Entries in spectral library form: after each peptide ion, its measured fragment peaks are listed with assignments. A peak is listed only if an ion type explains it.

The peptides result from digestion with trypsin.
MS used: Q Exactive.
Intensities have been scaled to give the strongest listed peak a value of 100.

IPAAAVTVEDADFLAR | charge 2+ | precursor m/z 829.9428
mass=120.081;height=5(Imm-F) mass=141.102;height=7(internal PA-CO) mass=169.097;height=18(internal PA)
mass=175.119;height=9(y1) mass=183.149;height=12(a2) mass=211.144;height=13(b2)
mass=240.135;height=30(internal PAA) mass=246.157;height=2(y2) mass=282.181;height=16(b3)
mass=311.172;height=46(internal PAAA) mass=325.224;height=8(a4) mass=353.219;height=14(b4)
mass=396.263;height=4(a5) mass=410.240;height=35(internal PAAAV) mass=424.256;height=24(b5)
mass=495.333;height=8(a6) mass=506.310;height=20(y4) mass=511.285;height=5(internal PAAAVT)
mass=523.323;height=19(b6) mass=606.365;height=4(b7-H2O) mass=624.373;height=4(b7)
mass=692.374;height=16(y6) mass=773.398;height=19(y15²⁺) mass=773.901;height=25(y15²⁺ M+1)
mass=807.406;height=18(y7) mass=936.447;height=27(y8) mass=1035.511;height=33(y9)
mass=1118.553;height=3(y10-H2O) mass=1136.559;height=100(y10) mass=1235.630;height=42(y11)
mass=1306.664;height=24(y12) mass=1307.669;height=27(y12 M+1) mass=1377.703;height=19(y13)
mass=1448.745;height=18(y14)
Probability correct: 0.99

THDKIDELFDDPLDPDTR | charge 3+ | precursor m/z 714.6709
mass=175.119;height=7(y1) mass=183.150;height=12(internal PL-CO) mass=211.144;height=8(internal PL)
mass=239.114;height=25(b2) mass=245.078;height=13(internal DE) mass=276.167;height=65(y2)
mass=326.171;height=17(internal DPL) mass=358.162;height=8(internal IDE) mass=378.130;height=10(internal FDD)
mass=407.208;height=36(y7²⁺) mass=420.199;height=4(b7²⁺) mass=471.224;height=8(y4-NH3)
mass=476.741;height=12(b8²⁺) mass=488.247;height=100(y4) mass=550.275;height=4(b9²⁺)
mass=577.306;height=7(b5-H2O) mass=595.320;height=10(b5) mass=603.273;height=29(y5)
mass=607.789;height=20(b10²⁺) mass=656.299;height=7(b11-H2O²⁺) mass=710.350;height=11(b6)
mass=716.359;height=33(y6) mass=813.412;height=100(y7) mass=839.391;height=21(b7)
mass=924.479;height=7(a8) mass=928.444;height=28(y8) mass=952.476;height=35(b8)
mass=1043.468;height=36(y9) mass=1099.543;height=7(b9) mass=1190.537;height=13(y10)
mass=1214.577;height=9(b10) mass=1311.583;height=4(b11-H2O)
Probability correct: 0.99